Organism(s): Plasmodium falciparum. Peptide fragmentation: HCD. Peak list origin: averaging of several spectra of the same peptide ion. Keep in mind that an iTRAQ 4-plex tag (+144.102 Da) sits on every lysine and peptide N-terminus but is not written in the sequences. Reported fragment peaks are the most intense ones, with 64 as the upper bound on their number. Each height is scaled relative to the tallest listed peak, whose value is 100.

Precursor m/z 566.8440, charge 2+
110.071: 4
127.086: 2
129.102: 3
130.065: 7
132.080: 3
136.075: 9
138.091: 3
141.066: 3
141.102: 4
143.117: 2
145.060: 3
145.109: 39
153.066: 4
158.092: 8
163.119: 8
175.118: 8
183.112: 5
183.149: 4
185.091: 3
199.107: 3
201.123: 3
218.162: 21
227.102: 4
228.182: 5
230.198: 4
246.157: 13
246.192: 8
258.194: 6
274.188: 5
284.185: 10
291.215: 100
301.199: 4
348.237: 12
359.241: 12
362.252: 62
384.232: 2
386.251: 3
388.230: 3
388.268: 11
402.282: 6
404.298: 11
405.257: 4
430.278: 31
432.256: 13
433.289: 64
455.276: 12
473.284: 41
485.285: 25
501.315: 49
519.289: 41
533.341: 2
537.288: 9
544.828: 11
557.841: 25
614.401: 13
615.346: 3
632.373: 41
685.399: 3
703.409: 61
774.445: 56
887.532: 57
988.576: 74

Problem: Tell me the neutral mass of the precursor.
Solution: 1131.673 Da, calculated as (m/z − 1.00728) × 2.

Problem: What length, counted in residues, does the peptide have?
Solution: Residues: 10.

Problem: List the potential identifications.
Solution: TLAAISGLSR
Probability correct: 0.99
Could also be: none in contention

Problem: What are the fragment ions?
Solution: 145.06 internal SG, 145.11 tag ion, 158.09 y1-NH3, 175.12 y1, 183.11 internal IS-H2O, 201.12 internal IS, 218.16 a1, 246.16 b1, 359.24 b2, 402.28 a3, 430.28 b3, 432.26 y4, 501.32 b4, 519.29 y5, 557.84 precursor-H2O++, 614.40 b5, 615.35 y6-NH3, 632.37 y6, 685.40 y7-H2O, 703.41 y7, 774.45 y8, 887.53 y9

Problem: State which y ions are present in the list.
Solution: y1, y4, y5, y6, y7, y8 and y9.